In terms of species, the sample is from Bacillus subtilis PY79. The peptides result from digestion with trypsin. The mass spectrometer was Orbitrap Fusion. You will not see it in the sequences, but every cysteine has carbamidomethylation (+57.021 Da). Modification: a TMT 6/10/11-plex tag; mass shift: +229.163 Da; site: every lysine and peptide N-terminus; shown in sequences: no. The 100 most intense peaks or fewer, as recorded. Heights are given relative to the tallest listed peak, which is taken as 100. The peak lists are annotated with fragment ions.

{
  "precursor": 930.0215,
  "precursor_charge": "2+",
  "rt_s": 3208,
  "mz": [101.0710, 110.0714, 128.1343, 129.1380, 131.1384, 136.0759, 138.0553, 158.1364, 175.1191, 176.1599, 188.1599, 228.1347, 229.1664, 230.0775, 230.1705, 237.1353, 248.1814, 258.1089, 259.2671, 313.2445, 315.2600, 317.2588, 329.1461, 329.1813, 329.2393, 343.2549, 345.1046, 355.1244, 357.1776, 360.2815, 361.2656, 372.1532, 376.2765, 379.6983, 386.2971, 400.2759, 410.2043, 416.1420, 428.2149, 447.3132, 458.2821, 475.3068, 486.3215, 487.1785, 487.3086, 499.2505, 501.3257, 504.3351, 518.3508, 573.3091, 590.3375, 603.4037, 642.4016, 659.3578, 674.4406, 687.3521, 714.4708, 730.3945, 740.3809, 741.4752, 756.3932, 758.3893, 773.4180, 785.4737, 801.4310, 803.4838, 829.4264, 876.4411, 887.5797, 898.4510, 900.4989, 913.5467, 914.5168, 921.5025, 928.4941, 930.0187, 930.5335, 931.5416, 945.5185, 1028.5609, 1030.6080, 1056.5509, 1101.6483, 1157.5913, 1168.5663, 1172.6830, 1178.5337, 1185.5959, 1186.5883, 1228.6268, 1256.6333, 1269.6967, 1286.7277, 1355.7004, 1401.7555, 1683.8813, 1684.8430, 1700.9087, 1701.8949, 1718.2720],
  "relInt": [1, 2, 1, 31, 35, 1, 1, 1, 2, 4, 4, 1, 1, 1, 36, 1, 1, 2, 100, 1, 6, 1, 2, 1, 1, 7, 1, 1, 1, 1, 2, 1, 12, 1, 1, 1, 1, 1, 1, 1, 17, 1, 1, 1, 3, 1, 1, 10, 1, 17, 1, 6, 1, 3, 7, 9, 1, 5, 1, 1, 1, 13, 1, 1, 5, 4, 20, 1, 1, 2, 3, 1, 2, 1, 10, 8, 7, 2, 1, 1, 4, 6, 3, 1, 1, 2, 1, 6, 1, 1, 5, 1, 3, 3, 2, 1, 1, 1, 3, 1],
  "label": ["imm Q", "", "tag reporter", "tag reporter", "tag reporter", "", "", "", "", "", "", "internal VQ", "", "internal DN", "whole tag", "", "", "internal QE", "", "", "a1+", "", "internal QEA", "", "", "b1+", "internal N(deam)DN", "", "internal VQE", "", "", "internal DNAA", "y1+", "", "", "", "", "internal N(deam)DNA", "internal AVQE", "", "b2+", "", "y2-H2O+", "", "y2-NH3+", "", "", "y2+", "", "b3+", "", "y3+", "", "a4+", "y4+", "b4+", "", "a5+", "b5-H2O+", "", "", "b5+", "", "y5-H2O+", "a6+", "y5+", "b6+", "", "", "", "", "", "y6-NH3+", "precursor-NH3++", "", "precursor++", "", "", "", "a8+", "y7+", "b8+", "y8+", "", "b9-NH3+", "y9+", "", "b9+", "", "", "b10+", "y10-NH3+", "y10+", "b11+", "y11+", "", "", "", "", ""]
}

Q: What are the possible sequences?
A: {"LN(deam)DNAAVQEAVQK": "99%"}

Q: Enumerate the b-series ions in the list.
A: b1, b2, b3, b4, b5, b6, b8, b9, b10 and b11.